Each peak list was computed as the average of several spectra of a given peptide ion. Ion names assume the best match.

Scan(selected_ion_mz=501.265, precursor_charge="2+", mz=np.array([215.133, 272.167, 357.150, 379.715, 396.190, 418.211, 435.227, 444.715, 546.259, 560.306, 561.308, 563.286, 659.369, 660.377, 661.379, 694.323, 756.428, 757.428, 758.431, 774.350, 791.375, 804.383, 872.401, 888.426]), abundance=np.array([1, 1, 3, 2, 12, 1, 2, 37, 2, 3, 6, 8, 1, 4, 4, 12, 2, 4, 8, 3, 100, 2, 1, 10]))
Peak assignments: y2 at 272.167, y3 at 435.227, y4 at 563.286, y5 at 694.323, y6 at 791.375, y6++ at 396.190, y7 at 888.426, y7++ at 444.715, y4-NH3 at 546.259, y6-NH3 at 774.350, int(PMQ) at 357.150
Suggested sequence: LPPMQYPR
Confidence in the match: 99%
Mods: none
Formula: C46H72N12O11S
Theoretical neutral mass: 1000.5164 Da
Share of listed intensity explained: 83%
Cleavages seen: 6 of 7
From protein: Chorismate mutase 1, chloroplastic (CM1, B4FNK8)
Residues: 148-155
Organism: Zea mays

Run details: The sample was sourced from Zea mays. Fragmentation type: CID.